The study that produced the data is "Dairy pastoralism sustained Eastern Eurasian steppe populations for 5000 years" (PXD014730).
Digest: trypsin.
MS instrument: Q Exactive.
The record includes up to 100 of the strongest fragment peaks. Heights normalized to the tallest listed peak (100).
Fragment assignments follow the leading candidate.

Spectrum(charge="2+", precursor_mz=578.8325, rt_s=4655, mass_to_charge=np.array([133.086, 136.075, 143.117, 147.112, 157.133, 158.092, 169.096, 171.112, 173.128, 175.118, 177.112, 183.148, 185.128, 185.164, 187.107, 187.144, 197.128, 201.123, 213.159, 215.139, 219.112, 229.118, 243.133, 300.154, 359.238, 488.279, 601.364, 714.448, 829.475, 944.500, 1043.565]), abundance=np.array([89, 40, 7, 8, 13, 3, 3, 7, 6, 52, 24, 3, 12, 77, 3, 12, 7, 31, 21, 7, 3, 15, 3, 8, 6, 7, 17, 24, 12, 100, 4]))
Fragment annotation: 175.118 y1 +R | 359.238 y3 +LA | 488.279 y4 +Q[Deamidated] | 601.364 y5 +L | 714.448 y6 +L | 829.475 y7 +D | 944.500 y8 +D | 1043.565 y9 +V | 213.159 b2 +LV | 158.092 y1-NH3 | 185.164 a2 | 157.133 int(LA-CO) | 185.128 int(LA) | 201.123 int(DL-CO) | 215.139 int(LQ[Deamidated]-CO) | 229.118 int(DL) | 243.133 int(LQ[Deamidated])
Possible identities:
* LVDDLLQ[Deamidated]LAR [confident]
PTMs: deamidation on Q7; Formula: C51H89N13O17; Monoisotopic mass: 1155.6499 Da; Matched intensity: 65%; Residues the ladder does not order: L8-A9